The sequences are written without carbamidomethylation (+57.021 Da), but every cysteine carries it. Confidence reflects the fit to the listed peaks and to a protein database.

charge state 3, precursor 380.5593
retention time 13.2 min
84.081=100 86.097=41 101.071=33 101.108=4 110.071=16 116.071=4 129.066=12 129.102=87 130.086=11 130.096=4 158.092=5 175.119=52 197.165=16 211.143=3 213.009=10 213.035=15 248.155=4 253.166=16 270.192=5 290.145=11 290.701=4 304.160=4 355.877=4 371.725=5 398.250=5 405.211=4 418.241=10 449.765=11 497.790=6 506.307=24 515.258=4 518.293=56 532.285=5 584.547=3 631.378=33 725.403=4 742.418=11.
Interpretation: GAIRPLNKDR
Conf.: 99%
Formula: C48H86N18O14 | Calculated monoisotopic mass: 1138.6571 Da | Bond coverage: 8 of 9 | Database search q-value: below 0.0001 | Observed mass: 1138.656 Da
Peak labels: 84.081 (imm. K-17) | 175.119 (y1) | 86.097 (imm. L/I) | 101.071 (a2) | 506.307 (y8^2+) | 129.066 (b2) | 449.765 (y7^2+) | 742.418 (y6) | 290.145 (y2) | 418.241 (y3) | 497.790 (y8-17^2+) | 532.285 (y4) | 158.092 (y1-17) | 398.250 (b4) | 101.108 (imm. K) | 248.155 (b5^2+) | 515.258 (y4-17)

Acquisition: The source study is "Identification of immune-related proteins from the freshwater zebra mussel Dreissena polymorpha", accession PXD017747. Species of origin: Dreissena polymorpha. Digestion of the proteins employed trypsin. Instrument: Q Exactive HF.